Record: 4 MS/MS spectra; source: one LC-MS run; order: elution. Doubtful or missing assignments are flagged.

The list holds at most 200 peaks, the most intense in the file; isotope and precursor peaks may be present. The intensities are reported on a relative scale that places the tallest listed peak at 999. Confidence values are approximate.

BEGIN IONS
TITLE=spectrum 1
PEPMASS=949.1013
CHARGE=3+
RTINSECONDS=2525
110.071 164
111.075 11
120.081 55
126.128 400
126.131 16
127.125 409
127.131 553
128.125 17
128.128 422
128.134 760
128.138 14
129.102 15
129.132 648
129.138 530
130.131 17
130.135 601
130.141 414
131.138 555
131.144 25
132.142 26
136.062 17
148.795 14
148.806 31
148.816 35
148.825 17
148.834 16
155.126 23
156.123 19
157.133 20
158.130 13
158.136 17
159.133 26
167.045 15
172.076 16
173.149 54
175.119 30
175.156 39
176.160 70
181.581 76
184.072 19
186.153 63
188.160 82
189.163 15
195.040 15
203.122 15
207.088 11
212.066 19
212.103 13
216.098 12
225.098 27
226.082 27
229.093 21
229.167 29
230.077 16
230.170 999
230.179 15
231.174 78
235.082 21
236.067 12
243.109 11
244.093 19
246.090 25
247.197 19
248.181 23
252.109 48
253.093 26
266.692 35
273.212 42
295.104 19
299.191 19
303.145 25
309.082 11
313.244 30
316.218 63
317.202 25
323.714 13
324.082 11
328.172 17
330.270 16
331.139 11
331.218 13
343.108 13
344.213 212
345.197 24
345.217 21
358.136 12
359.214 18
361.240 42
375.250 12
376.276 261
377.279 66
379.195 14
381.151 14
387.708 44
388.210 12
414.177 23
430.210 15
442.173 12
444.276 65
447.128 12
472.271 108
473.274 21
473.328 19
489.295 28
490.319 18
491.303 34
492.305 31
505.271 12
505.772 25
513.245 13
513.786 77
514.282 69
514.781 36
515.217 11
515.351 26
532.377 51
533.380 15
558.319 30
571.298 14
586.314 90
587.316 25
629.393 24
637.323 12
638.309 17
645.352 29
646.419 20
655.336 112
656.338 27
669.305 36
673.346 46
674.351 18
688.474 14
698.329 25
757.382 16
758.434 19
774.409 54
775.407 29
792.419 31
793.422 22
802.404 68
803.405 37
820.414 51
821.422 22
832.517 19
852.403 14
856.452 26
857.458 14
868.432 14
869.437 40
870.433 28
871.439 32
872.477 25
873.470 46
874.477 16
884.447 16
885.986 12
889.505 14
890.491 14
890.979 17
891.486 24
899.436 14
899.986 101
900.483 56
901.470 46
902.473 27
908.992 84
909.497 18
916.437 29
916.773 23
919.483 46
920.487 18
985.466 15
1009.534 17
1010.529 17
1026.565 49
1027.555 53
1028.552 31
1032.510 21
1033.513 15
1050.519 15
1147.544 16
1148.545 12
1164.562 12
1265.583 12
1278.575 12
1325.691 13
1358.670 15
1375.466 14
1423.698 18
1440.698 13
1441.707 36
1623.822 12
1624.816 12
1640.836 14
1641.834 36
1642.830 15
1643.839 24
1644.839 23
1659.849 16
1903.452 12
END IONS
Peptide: (tmt)-NQNSFVMNNET(ph)NDHNENRK(tmt) via the M+2 peak - 0.65 or (tmt)-NQNSFVMNNET(ph)N(deam)DHNENRK(tmt) via the M+1 peak - 0.15 or (tmt)-NQNSFVMN(deam)NET(ph)NDHNENRK(tmt) via the M+1 peak - 0.10 or (tmt)-NQNSFVMNN(deam)ET(ph)NDHNENRK(tmt) via the M+1 peak - 0.05
Marked peaks for the leading candidate:
376.28	y1
532.38	y2
266.69	y2(2+)
646.42	y3
323.71	y3(2+)
889.51	y5
1026.57	y6
513.79	y6(2+)
571.30	y7(2+)
344.21	b1
472.27	b2
586.31	b3
673.35	b4
820.41	b5
919.48	b6
1050.52	b7
1164.56	b8
515.35	y2-NH3
629.39	y3-NH3
758.43	y4-NH3
872.48	y5-NH3
1009.53	y6-NH3
505.27	y6-NH3(2+)
655.34	b4-H2O
802.40	b5-H2O
901.47	b6-H2O
1032.51	b7-H2O
1147.54	b8-NH3
316.22	a1
444.28	a2
558.32	a3
645.35	a4
792.42	a5
891.49	a6
358.14	int NNE
381.15	int HNE
110.07	immonium H
120.08	immonium F
230.17	whole tag
126.13	reporter
126.13	reporter
127.13	reporter
127.13	reporter
128.13	reporter
128.13	reporter
128.13	reporter
128.14	reporter
129.13	reporter
129.14	reporter
130.13	reporter
130.14	reporter
130.14	reporter
131.14	reporter
131.14	reporter
111.08	immonium H iso1
132.14	reporter iso1
231.17	whole tag iso1
345.22	b1 iso1
377.28	y1 iso1
473.27	b2 iso1
505.77	y6-NH3(2+) iso1
514.28	y6(2+) iso1
514.78	y6(2+) iso2
533.38	y2 iso1
587.32	b3 iso1
656.34	b4-H2O iso1
674.35	b4 iso1
793.42	a5 iso1
803.41	b5-H2O iso1
821.42	b5 iso1
902.47	b6-H2O iso1
920.49	b6 iso1
1010.53	y6-NH3 iso1
1033.51	b7-H2O iso1
1148.55	b8-NH3 iso1

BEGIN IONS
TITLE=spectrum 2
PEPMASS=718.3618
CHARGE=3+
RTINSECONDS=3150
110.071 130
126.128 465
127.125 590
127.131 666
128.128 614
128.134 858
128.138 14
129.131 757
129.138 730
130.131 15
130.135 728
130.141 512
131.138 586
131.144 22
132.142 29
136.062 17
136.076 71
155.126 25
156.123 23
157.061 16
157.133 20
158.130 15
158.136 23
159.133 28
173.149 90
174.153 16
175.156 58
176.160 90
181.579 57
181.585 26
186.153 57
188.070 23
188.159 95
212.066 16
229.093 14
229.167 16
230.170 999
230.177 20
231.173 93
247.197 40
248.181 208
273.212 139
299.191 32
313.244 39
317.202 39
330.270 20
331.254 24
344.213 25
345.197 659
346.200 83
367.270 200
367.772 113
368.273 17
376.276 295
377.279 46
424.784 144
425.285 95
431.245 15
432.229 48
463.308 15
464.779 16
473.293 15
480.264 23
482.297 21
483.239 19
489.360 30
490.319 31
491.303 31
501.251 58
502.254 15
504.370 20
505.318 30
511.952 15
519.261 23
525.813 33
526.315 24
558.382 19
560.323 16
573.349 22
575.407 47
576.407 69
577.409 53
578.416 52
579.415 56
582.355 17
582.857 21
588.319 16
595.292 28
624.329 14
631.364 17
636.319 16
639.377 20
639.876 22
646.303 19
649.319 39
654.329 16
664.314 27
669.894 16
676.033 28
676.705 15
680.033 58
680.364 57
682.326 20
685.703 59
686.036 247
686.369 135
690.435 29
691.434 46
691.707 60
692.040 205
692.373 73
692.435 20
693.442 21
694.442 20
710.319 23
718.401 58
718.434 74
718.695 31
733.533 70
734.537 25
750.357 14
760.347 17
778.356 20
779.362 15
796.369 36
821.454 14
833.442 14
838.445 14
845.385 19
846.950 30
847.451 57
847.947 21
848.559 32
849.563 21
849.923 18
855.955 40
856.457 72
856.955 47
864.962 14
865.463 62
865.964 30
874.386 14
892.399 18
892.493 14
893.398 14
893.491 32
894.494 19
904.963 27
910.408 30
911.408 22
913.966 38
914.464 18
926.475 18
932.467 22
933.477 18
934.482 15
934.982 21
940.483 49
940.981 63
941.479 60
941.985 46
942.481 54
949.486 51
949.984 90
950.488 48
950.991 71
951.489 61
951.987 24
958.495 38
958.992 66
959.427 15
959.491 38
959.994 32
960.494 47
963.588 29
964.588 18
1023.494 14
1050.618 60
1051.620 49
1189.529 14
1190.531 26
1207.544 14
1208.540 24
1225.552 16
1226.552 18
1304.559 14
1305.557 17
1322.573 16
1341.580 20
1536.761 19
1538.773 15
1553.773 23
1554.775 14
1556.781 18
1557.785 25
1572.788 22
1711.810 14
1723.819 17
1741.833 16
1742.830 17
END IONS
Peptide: (tmt)-N(deam)S(ph)SYNNLSDDK(tmt)K(tmt) - 0.55 or something else - 0.45
Marked peaks:
376.28	y1
733.53	y2
367.27	y2(2+)
848.56	y3
424.78	y3(2+)
963.59	y4
482.30	y4(2+)
1050.62	y5
525.81	y5(2+)
582.36	y6(2+)
639.38	y7(2+)
345.20	b1
473.29	y4-H2O(2+)
573.35	y6-H2O(2+)
855.96	y11-H3PO4(2+)
501.25	b3-H3PO4
664.31	b4-H3PO4
778.36	b5-H3PO4
892.40	b6-H3PO4
1207.54	b9-H3PO4
1322.57	b10-H3PO4
317.20	a1
685.70	precursor-H3PO4(3+)
588.32	int DDK(tmt)
136.08	immonium Y
230.17	whole tag
126.13	reporter
127.13	reporter
127.13	reporter
128.13	reporter
128.13	reporter
128.14	reporter
129.13	reporter
129.14	reporter
130.13	reporter
130.14	reporter
130.14	reporter
131.14	reporter
131.14	reporter
132.14	reporter iso1
231.17	whole tag iso1
346.20	b1 iso1
367.77	y2(2+) iso1
368.27	y2(2+) iso2
377.28	y1 iso1
425.29	y3(2+) iso1
502.25	b3-H3PO4 iso1
526.32	y5(2+) iso1
582.86	y6(2+) iso1
639.88	y7(2+) iso1
734.54	y2 iso1
779.36	b5-H3PO4 iso1
849.56	y3 iso1
856.46	y11-H3PO4(2+) iso1
856.96	y11-H3PO4(2+) iso2
893.40	b6-H3PO4 iso1
964.59	y4 iso1
1051.62	y5 iso1

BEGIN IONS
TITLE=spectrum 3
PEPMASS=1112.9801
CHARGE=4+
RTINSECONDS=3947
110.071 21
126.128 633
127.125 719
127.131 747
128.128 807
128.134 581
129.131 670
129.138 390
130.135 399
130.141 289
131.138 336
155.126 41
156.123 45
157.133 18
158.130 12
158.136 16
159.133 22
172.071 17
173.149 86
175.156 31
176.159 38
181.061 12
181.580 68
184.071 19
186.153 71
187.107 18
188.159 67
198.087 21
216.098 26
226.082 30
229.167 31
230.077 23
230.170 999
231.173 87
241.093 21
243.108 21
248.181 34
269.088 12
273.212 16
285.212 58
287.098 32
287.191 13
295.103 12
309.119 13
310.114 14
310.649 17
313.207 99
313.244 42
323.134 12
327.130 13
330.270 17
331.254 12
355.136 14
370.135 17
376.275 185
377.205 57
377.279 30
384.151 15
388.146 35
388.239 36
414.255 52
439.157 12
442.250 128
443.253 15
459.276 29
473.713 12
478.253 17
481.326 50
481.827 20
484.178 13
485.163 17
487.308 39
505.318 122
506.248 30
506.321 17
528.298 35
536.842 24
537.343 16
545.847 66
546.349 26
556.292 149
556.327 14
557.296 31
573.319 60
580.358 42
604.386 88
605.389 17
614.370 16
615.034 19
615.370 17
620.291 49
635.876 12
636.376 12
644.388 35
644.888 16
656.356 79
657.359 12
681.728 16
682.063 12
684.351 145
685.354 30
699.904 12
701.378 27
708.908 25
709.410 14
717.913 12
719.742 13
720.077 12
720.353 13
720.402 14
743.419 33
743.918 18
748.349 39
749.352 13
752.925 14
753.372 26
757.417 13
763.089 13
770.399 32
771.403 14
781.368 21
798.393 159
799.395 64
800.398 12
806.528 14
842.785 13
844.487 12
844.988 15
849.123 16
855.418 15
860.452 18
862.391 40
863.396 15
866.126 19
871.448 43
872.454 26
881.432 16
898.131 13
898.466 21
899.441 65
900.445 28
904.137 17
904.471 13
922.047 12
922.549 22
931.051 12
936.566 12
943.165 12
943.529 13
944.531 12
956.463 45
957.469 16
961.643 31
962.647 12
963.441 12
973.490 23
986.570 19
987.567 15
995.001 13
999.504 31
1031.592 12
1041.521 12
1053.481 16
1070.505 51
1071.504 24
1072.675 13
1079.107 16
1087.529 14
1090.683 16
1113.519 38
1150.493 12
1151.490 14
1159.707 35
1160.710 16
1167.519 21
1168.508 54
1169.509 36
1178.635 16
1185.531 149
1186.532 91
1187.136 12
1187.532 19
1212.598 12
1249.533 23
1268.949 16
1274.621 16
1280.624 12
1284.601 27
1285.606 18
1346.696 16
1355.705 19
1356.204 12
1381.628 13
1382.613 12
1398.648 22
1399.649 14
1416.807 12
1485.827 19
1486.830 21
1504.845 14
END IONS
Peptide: (tmt)-M(ox)ENQNTGNDVNS(ph)GNS(ph)ENAEK(tmt)S(ph)EQS(ph)EK(tmt)VEK(tmt) - 0.65 or (tmt)-M(ox)ENQNT(ph)GNDVNS(ph)GNS(ph)ENAEK(tmt)SEQS(ph)EK(tmt)VEK(tmt) - 0.05 or (tmt)-M(ox)ENQNT(ph)GNDVNS(ph)GNSENAEK(tmt)S(ph)EQS(ph)EK(tmt)VEK(tmt) - 0.05 or (tmt)-M(ox)ENQNT(ph)GNDVNSGNS(ph)ENAEK(tmt)S(ph)EQS(ph)EK(tmt)VEK(tmt) - 0.05 or something else - 0.20
Marked peaks for the leading candidate:
376.28	y1
505.32	y2
604.39	y3
961.64	y4
481.33	y4(2+)
1090.68	y5
545.85	y5(2+)
377.21	b1
506.25	b2
620.29	b3
748.35	b4
862.39	b5
963.44	b6
1249.53	b9
487.31	y2-H2O
1072.68	y5-H2O
536.84	y5-H2O(2+)
1159.71	y6-H3PO4
580.36	y6-H3PO4(2+)
644.39	y7-H3PO4(2+)
1416.81	y8-H3PO4
708.91	y8-H3PO4(2+)
442.25	b2-CH4SO
556.29	b3-CH4SO
684.35	b4-CH4SO
798.39	b5-CH4SO
899.44	b6-CH4SO
956.46	b7-CH4SO
1070.51	b8-CH4SO
1185.53	b9-CH4SO
1284.60	b10-CH4SO
1398.65	b11-CH4SO
478.25	a2
720.35	a4
287.10	int GND
388.15	int TGND
753.37	int S(ph)EK(tmt)V
230.17	whole tag
126.13	reporter
127.13	reporter
127.13	reporter
128.13	reporter
128.13	reporter
129.13	reporter
129.14	reporter
130.14	reporter
130.14	reporter
131.14	reporter
231.17	whole tag iso1
377.28	y1 iso1
443.25	b2-CH4SO iso1
481.83	y4(2+) iso1
506.32	y2 iso1
537.34	y5-H2O(2+) iso1
546.35	y5(2+) iso1
557.30	b3-CH4SO iso1
605.39	y3 iso1
644.89	y7-H3PO4(2+) iso1
685.35	b4-CH4SO iso1
709.41	y8-H3PO4(2+) iso1
749.35	b4 iso1
799.40	b5-CH4SO iso1
800.40	b5-CH4SO iso2
863.40	b5 iso1
900.45	b6-CH4SO iso1
957.47	b7-CH4SO iso1
962.65	y4 iso1
1071.50	b8-CH4SO iso1
1160.71	y6-H3PO4 iso1
1186.53	b9-CH4SO iso1
1187.53	b9-CH4SO iso2
1285.61	b10-CH4SO iso1
1399.65	b11-CH4SO iso1

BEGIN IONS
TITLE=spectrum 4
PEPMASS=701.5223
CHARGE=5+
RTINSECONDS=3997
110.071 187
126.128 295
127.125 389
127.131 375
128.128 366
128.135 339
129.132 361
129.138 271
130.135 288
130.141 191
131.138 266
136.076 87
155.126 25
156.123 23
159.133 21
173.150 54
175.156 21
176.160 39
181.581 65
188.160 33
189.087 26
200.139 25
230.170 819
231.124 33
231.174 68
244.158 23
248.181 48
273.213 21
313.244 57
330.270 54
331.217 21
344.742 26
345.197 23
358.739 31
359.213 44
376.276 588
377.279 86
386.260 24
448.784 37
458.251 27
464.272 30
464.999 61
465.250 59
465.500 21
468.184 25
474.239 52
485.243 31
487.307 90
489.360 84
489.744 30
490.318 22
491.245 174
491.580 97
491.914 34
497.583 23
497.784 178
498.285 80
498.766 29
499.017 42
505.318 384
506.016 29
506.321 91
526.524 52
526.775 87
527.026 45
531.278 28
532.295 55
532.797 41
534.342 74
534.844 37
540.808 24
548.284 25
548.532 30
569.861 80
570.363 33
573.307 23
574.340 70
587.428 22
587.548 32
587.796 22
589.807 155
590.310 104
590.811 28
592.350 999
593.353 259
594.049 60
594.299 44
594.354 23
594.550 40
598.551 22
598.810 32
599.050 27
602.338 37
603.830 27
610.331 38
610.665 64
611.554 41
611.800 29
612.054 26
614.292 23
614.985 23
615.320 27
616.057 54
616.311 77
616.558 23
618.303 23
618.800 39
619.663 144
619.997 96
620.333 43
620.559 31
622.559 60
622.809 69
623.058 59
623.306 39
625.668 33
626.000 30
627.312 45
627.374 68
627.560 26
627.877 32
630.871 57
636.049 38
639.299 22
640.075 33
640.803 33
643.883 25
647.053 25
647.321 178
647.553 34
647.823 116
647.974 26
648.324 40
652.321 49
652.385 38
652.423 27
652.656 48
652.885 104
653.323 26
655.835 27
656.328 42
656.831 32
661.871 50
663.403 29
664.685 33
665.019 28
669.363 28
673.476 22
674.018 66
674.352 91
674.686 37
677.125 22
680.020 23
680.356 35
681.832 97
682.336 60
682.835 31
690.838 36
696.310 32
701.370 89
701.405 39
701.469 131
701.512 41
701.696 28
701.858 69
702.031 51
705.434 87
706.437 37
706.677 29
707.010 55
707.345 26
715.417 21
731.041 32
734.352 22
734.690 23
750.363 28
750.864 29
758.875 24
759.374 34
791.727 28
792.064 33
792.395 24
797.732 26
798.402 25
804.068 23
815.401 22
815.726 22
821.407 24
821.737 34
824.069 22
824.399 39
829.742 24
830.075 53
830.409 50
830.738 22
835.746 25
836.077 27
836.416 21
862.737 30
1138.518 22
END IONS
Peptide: (tmt)-EK(tmt)YDS(ph)DDSHK(tmt)YTS(ph)S(ph)NNLSEK(tmt) - 0.20 or (tmt)-EK(tmt)YDS(ph)DDSHK(tmt)YT(ph)S(ph)SNNLSEK(tmt) - 0.15 or (tmt)-EK(tmt)YDS(ph)DDSHK(tmt)YT(ph)SS(ph)NNLSEK(tmt) - 0.15 or (tmt)-EK(tmt)YDS(ph)DDSHK(tmt)Y(ph)TS(ph)SNNLSEK(tmt) - 0.15 or something else - 0.35
Marked peaks for the leading candidate:
376.28	y1
505.32	y2
592.35	y3
705.43	y4
359.21	b1
358.74	b2(2+)
497.78	b4(2+)
696.31	b7(2+)
487.31	y2-H2O
244.16	y2-H2O(2+)
574.34	y3-H2O
532.30	b5-H3PO4(2+)
589.81	b6-H3PO4(2+)
647.32	b7-H3PO4(2+)
690.84	b8-H3PO4(2+)
759.37	b9-H3PO4(2+)
331.22	a1
110.07	immonium H
136.08	immonium Y
230.17	whole tag
126.13	reporter
127.13	reporter
127.13	reporter
128.13	reporter
128.14	reporter
129.13	reporter
129.14	reporter
130.14	reporter
130.14	reporter
131.14	reporter
231.17	whole tag iso1
377.28	y1 iso1
498.29	b4(2+) iso1
506.32	y2 iso1
532.80	b5-H3PO4(2+) iso1
590.31	b6-H3PO4(2+) iso1
590.81	b6-H3PO4(2+) iso2
593.35	y3 iso1
594.35	y3 iso2
647.82	b7-H3PO4(2+) iso1
648.32	b7-H3PO4(2+) iso2
706.44	y4 iso1

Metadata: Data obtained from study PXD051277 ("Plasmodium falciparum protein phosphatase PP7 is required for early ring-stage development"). The sample analysed here came from Plasmodium falciparum 3D7. Experimental condition: strain: 3D7 DiCre PP7-HA:loxP; material: schizonts (saponin-lysed parasite pellet); medium: RPMI 1640 with Albumax II in human erythrocytes; extract: SMOAC phosphopeptide enrichment, basic reversed-phase fractionation; tmt channels: vehicle (DMSO) vs rapamycin-induced PP7 disruption, 5 each; fraction: fraction 4. Protein cleavage by trypsin. Fragmentation was carried out by HCD, with Orbitrap Eclipse as the instrument.